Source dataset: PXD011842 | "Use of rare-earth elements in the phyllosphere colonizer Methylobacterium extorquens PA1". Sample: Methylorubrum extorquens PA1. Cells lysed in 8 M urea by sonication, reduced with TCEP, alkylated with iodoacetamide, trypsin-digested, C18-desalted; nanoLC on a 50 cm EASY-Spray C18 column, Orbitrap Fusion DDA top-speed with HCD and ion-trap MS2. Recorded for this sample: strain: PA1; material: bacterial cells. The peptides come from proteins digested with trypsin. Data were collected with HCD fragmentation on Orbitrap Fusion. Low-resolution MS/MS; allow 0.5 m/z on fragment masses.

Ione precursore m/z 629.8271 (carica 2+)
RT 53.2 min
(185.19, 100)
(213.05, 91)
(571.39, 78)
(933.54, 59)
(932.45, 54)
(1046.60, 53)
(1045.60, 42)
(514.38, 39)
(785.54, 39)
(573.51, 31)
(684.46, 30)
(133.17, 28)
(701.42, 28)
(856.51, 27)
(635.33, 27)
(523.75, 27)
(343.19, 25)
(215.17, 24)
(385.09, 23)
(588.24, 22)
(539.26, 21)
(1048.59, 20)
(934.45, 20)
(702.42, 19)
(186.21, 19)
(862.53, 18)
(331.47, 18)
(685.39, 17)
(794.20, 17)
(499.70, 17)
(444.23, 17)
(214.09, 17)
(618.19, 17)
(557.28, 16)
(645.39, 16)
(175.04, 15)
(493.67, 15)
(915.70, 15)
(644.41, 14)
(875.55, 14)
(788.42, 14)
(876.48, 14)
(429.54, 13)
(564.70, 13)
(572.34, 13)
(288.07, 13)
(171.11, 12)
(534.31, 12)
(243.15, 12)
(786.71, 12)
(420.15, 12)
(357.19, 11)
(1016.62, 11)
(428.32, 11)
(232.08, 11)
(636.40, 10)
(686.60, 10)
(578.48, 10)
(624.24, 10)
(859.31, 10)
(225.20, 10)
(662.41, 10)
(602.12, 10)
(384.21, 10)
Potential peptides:
1. EIC[Carbamidomethyl]ATIGPELR (99%)
Mods: carbamidomethylation on C3 | Chemical formula: C53H91N15O18S | Monoisotopic mass: 1257.6387 Da | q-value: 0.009 | Protein's organism: Methylorubrum extorquens | Stretches of unproven order: E1-I2, P8-L10
Labelled peaks:
- 175.04: y1
- 215.17: a2
- 225.20: b2-H2O
- 243.15: b2
- 514.38: y4
- 557.28: b5-H2O
- 571.39: y5
- 572.34: y5 13C
- 684.46: y6
- 685.39: y6 13C
- 785.54: y7
- 786.71: y7 13C
- 856.51: y8
- 1016.62: y9